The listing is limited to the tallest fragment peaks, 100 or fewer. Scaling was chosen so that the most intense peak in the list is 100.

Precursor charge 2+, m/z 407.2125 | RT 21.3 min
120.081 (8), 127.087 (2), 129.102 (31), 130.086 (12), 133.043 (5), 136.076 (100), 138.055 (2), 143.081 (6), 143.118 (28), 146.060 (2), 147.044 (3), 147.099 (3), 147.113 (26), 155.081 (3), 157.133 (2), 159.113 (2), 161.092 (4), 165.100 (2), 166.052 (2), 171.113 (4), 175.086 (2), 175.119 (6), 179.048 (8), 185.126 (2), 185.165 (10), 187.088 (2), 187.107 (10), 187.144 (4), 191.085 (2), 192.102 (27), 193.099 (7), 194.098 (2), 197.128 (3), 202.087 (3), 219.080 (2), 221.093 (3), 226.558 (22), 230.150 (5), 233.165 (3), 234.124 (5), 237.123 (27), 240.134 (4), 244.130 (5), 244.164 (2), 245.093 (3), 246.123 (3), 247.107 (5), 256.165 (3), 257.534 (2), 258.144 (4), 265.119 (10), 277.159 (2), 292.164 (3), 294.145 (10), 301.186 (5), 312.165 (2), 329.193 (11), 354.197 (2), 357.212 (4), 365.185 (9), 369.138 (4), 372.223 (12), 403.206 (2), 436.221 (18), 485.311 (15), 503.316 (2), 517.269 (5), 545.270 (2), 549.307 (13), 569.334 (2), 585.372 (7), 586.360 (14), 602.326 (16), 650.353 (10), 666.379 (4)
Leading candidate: YTIAAM[Oxidation]K (0.99)
Calculated mass: 812.4102 Da; Mass error: +0.3 ppm; Backbone bonds with an ion: 6 of 6; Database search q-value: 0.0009; Protein match: Phosphate-specific transport system accessory protein PhoU (Ferpe_1798, H9UEA8); Order taken from the database: none
Annotation: y1-H2O = 129.102; y1-NH3 = 130.086; Y immonium = 136.076; y1 = 147.113; y2-CH4SO = 230.150; a2 = 237.123; b2-H2O = 247.107; int(IAA) = 256.165; b2 = 265.119; y2 = 294.145; y3-CH4SO = 301.186; int(TIAA) = 357.212; y3 = 365.185; y4-CH4SO = 372.223; y4 = 436.221; y5-CH4SO = 485.311; y5 = 549.307; y6 = 650.353

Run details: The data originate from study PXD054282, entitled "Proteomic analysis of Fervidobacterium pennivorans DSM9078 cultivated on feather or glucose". organism=Fervidobacterium pennivorans DSM 9078. Sample details: strain: DSM 9078; genome: CP003260. Enzyme: trypsin. Instrument used: Orbitrap Exploris 480.